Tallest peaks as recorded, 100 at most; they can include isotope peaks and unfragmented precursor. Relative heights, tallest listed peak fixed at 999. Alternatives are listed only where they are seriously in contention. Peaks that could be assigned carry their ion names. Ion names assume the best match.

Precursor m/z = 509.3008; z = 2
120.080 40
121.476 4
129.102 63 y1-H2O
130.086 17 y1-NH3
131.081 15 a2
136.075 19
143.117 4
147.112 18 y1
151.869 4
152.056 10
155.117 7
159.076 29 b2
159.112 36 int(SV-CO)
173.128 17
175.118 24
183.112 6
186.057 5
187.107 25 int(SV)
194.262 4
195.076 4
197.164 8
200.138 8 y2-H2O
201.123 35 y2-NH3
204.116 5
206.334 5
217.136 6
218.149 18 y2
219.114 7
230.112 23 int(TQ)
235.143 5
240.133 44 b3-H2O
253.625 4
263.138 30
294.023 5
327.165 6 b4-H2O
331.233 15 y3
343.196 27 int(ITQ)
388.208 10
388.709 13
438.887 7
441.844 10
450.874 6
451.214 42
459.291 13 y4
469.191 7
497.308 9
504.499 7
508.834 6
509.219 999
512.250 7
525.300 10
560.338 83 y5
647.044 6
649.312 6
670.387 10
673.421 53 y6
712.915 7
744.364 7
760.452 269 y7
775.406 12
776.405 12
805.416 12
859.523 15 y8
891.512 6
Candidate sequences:
- ASVSITQLAK (confidence 99%)
PTMs: none
Elemental formula: C44H80N12O15
Monoisotopic mass: 1016.5866 Da
Mass error: +0.4 ppm
Explained intensity: 36%
Bonds covered: 8 of 9
Measured neutral mass: 1016.587 Da

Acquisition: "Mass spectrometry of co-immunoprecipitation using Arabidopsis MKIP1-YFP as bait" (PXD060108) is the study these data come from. Species: Arabidopsis thaliana. The protease here was trypsin. The instrument in this experiment was Q Exactive. Where isotope peaks gave a fragment's charge, it was converted to its singly charged m/z.